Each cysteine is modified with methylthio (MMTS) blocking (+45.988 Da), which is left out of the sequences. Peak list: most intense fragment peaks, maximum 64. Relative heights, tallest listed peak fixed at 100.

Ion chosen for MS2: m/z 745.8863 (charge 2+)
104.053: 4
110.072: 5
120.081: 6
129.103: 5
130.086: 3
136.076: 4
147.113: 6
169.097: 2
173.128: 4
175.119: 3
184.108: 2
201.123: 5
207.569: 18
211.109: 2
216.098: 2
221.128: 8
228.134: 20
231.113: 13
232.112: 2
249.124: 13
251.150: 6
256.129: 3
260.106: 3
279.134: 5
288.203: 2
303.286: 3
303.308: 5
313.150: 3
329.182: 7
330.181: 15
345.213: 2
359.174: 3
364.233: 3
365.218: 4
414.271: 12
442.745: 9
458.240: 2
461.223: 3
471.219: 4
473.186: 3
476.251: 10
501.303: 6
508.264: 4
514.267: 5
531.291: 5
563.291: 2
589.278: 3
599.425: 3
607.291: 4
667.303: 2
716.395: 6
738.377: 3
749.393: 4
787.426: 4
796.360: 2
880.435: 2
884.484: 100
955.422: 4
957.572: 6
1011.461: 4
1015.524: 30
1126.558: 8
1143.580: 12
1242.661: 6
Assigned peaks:
ion	m/z
immonium M	104.053
immonium F	120.081
y1-H2O	129.103
y1-NH3	130.086
y1	147.113
PA internal	169.097
TV-CO internal	173.128
TV internal	201.123
SQ internal	216.098
a2	221.128
VQ internal	228.134
b2-H2O	231.113
QM-CO internal	232.112
b2	249.124
PAS internal	256.129
QM internal	260.106
QSP internal	313.150
TVQ internal	329.182
b3-H2O	330.181
VQM internal	359.174
y4	414.271
y9(2+)	442.745
b4-H2O	458.240
PASQS internal	471.219
b4	476.251
y5	501.303
y10(2+)	508.264
y11-H2O(2+)	563.291
b5-H2O	589.278
b5	607.291
y7	716.395
y8	787.426
y9	884.484
y10	1015.524
y11-NH3	1126.558
y11	1143.580
y12	1242.661
Peptide call: FTVQMPASQSPAVK, 99%
Chemical formula: C66H107N17O20S; Monoisotopic mass: 1489.7599 Da; Mass error: -1.2 ppm; Matched intensity: 76%; Bonds covered: 9 of 13; From protein: Transcription initiation factor TFIID subunit 9 (Taf9, Q8VI33); Protein positions: 187-200

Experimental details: This sample is of Mus musculus origin. Sample conditions: strain: TSGFP trophoblast stem cell line; material: trophoblast stem cells; genotype: Tbl1x-3xFlag overexpression; treatment: PD0325901; dose: 3 µM; extract: anti-FLAG co-immunoprecipitation of nuclear extract, on-bead digest; method: Q Exactive HF. Digestion: trypsin. Note that fragmentation was by HCD.